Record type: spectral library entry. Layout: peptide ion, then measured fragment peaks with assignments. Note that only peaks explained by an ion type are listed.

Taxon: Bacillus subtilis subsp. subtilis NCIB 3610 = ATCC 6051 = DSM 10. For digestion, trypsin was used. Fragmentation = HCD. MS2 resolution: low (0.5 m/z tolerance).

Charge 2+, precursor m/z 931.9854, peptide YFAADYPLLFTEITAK
{283.13, 1.000} [a2]
{311.16, 0.628} [b2]
{319.21, 0.115} [y3]
{382.11, 0.429} [b3]
{425.22, 0.091} [a4]
{432.25, 0.098} [y4]
{518.17, 0.108} [y9++]
{561.22, 0.167} [y5]
{568.03, 0.222} [b5]
{662.19, 0.192} [y6]
{809.34, 0.210} [y7]
{1132.61, 0.769} [y10]
{1133.73, 0.348} [y10 isotope]
Posterior probability: 0.99

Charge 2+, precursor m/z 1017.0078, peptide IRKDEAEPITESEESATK
{248.17, 0.693} [y2]
{270.13, 0.108} [b2]
{370.11, 0.076} [a3]
{398.22, 0.152} [b3]
{406.16, 0.733} [y4]
{513.22, 0.503} [b4]
{514.12, 0.101} [b4 isotope]
{535.17, 0.251} [y5]
{642.19, 0.302} [b5]
{685.43, 0.162} [b12++ or a6]
{751.29, 0.278} [y7]
{814.54, 0.391} [b14++]
{842.31, 1.000} [b7]
{843.28, 0.253} [b7 isotope]
{893.35, 0.091} [b16++]
{981.27, 0.236} [y9]
{982.34, 0.100} [y9 isotope]
{1007.94, 0.640} [p-H2O++]
{1024.53, 0.266} [a9]
{1052.50, 0.337} [b9]
{1053.48, 0.094} [b9 isotope]
{1153.61, 0.091} [b10]
{1191.39, 0.477} [y11]
{1192.32, 0.329} [y11 isotope]
Posterior probability: 0.99

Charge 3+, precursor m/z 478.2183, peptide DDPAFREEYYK
{203.13, 0.264} [a2]
{213.06, 0.043} [b2-H2O]
{231.14, 0.179} [b2]
{310.18, 0.170} [y2]
{351.71, 0.034} [b6++]
{401.68, 0.604} [y9+++]
{444.41, 0.028} [y6++]
{473.18, 0.072} [y3]
{517.94, 0.243} [y7++]
{553.46, 0.583} [y8++]
{602.01, 1.000} [y9++]
{702.32, 0.049} [b6]
{713.31, 0.030} [y5-H2O]
{1034.47, 0.035} [y7]
Posterior probability: 0.99